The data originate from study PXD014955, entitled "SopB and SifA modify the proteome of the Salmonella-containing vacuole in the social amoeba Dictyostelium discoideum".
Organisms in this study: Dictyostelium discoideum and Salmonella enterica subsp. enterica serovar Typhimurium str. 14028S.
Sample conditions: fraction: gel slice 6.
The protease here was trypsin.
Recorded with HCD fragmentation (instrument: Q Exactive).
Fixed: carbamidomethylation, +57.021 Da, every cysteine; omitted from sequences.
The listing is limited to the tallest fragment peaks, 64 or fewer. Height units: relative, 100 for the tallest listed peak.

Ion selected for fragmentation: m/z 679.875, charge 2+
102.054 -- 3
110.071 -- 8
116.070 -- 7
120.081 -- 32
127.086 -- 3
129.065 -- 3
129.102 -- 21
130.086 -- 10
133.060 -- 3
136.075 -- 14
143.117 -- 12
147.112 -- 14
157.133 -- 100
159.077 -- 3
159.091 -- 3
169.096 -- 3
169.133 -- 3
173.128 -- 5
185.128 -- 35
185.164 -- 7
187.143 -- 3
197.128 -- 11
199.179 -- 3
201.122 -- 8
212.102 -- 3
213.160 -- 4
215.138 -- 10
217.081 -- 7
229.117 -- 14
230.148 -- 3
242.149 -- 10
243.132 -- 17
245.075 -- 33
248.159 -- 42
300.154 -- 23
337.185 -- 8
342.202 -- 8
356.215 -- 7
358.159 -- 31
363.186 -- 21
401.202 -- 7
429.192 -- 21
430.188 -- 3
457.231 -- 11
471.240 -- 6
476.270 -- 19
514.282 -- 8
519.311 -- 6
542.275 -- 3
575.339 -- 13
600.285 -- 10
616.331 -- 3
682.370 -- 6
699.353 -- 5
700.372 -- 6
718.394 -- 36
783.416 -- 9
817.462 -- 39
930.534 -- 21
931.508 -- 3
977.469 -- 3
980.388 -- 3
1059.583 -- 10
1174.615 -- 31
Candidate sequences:
1. AIDELVE[Methyl]VLDTK | very likely, 90%
Mods: methylation on E7
Calculated monoisotopic mass: 1357.7341 Da
Matched intensity: 73%
Bond coverage: 10 of 11
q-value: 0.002
Organism: Dictyostelium discoideum
Measured neutral mass: 1357.735 Da
Fragment assignments:
157.133,a(2)
248.159,y(2)
817.462,y(7)
718.394,y(6)
185.128,b(2)
245.075,internal-DE
1174.615,y(10)
358.159,internal-IDE
300.154,b(3)
363.186,y(3)
129.102,y(1)-H2O
429.192,b(4)
476.270,y(4)
243.132,internal-EL
147.112,y(1)
229.117,internal-ID
575.339,y(5)
215.138,internal-EL-CO
130.086,y(1)-NH3
1059.583,y(9)
201.122,internal-ID-CO
342.202,internal-ELV
514.282,a(5)
185.164,internal-LV-CO
217.081,internal-DT
356.215,internal-LVE[Methyl]
401.202,a(4)
471.240,internal-IDEL
213.160,internal-LV
102.054,imm. E
542.275,b(5)
230.148,y(2)-H2O